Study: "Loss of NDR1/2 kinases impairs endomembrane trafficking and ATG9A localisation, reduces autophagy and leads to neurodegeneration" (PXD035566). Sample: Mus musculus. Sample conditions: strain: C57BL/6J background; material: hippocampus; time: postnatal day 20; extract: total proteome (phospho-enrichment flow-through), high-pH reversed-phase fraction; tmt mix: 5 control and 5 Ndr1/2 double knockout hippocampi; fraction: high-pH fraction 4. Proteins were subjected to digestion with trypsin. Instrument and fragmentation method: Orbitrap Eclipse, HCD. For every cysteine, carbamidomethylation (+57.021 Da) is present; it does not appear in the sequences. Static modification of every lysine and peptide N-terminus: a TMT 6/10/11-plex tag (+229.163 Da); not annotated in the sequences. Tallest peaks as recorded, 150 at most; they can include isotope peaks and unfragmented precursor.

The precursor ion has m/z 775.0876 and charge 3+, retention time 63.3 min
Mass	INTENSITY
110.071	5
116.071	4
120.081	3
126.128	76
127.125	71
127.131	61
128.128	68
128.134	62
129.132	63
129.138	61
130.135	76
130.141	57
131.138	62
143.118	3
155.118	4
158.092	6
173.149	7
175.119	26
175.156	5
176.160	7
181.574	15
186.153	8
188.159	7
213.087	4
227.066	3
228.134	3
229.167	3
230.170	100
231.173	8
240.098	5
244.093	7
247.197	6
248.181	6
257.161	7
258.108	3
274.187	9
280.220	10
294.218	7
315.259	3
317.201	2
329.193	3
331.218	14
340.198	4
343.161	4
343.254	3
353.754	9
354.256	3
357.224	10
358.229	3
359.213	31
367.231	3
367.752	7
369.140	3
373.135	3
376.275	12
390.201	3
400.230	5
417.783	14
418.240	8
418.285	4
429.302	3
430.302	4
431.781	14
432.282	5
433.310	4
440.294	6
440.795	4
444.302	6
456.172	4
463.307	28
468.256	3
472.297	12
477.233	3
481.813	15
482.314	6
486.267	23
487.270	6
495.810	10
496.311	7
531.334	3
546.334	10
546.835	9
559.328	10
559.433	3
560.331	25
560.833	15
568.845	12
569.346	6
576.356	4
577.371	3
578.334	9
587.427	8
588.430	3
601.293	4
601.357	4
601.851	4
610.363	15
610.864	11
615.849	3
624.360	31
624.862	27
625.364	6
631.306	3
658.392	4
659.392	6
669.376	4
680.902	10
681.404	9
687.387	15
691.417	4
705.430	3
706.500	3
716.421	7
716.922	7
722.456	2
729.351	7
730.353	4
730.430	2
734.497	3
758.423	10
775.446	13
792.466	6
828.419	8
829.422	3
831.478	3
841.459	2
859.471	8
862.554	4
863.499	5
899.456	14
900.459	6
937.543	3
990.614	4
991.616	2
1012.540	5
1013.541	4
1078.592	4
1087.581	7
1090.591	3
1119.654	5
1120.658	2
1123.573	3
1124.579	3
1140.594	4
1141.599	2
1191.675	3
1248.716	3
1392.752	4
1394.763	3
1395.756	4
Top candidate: KFQQEQLAVQDEM(ox)VR [confident]
PTMs: oxidation on M13 | Elemental formula: C95[13C]8H169N25[15N]2O31S | Monoisotopic mass: 2322.2408 Da | Precursor error: +0.1 ppm | Intensity explained: 67% | Bonds covered: 10 of 14 | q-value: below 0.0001 | Protein: MICOS complex subunit Mic25 (Chchd6, Q91VN4) | Location: 127-141 | Taxon: Mus musculus | Measured neutral mass: 2322.241 Da | Order taken from the database: V9-M13
Peak labels:
230.170: whole tag
126.128: tag reporter
130.135: tag reporter
127.125: tag reporter
128.128: tag reporter
129.132: tag reporter
131.138: tag reporter
128.134: tag reporter
127.131: tag reporter
129.138: tag reporter
130.141: tag reporter
624.360: b6^2+
624.862: b6^2+ M+1
175.119: y1
560.331: b5^2+
486.267: y4-64
560.833: b5^2+ M+1
899.456: y8-64
431.781: b3^2+
357.224: y3-64
680.902: b7^2+
495.810: b4^2+
681.404: b7^2+ M+1
274.187: y2
587.427: b1
828.419: y7-64
231.173: whole tag M+1
716.421: b8^2+
257.161: y2-17
729.351: y6-64
496.311: b4^2+ M+1
716.922: b8^2+ M+1
294.218: b1^2+
367.752: b2^2+
158.092: y1-17
900.459: y8-64 M+1
487.270: y4-64 M+1
625.364: b6^2+ M+2
1012.540: y9-64
432.282: b3^2+ M+1
1119.654: b5
601.293: y5-64
730.353: y6-64 M+1
862.554: b3
1013.541: y9-64 M+1
343.161: internal VQD
1140.594: y10-64
990.614: b4
734.497: b2
829.422: y7-64 M+1
120.081: immonium F
615.849: b6-17^2+
358.229: y3-64 M+1
559.433: a1
706.500: a2
373.135: internal QDE
588.430: b1 M+1
1120.658: b5 M+1
1141.599: y10-64 M+1
991.616: b4 M+1